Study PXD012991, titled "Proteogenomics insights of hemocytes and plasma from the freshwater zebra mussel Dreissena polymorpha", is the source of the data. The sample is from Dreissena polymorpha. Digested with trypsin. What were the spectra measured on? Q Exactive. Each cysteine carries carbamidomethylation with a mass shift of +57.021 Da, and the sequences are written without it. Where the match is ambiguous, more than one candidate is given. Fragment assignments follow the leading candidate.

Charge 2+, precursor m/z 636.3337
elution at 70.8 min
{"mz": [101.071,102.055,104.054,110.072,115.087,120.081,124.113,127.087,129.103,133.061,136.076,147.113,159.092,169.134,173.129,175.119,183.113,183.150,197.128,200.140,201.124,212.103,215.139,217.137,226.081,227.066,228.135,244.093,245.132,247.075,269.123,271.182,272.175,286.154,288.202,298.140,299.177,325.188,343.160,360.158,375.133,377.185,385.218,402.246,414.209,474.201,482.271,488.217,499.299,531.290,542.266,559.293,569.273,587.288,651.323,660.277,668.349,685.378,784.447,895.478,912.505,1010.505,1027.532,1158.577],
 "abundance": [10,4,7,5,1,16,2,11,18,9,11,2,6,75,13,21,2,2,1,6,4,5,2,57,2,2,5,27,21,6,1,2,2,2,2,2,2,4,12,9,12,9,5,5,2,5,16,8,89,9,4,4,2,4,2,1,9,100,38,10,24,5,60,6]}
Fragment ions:
  175.12 y1 +R
  288.20 y2 +L
  402.25 y3 +N
  499.30 y4 +P
  685.38 y5 +W
  784.45 y6 +V
  912.51 y7 +Q
  1027.53 y8 +D
  1158.58 y9 +M
  245.13 b2 +LM
  360.16 b3 +D
  488.22 b4 +Q
  587.29 b5 +V
  385.22 y3-NH3
  482.27 y4-NH3
  668.35 y5-NH3
  895.48 y7-NH3
  1010.51 y8-NH3
  569.27 b5-H2O
  217.14 a2
  559.29 a5
  200.14 internal-QV-CO
  212.10 internal-PN
  228.14 internal-QV
  244.09 internal-DQ
  247.08 internal-MD
  286.15 internal-VW
  325.19 internal-PNL
  343.16 internal-DQV
  375.13 internal-MDQ
  474.20 internal-MDQV
  101.07 imm(Q)
  104.05 imm(M)
  159.09 imm(W)
Peptide call: LMDQVWPNLR [high]
Modifications: none
Molecular formula: C57H90N16O15S
Calculated mass: 1270.6492 Da
Intensity explained: 73%
Protein match: Cation-transporting P-type ATPase N-terminal domain-containing protein (DPMN_121501, A0A9D4JTL6)
Position in protein: 909-918
Neutral mass: 1270.653 Da
Order not shown by the fragments: none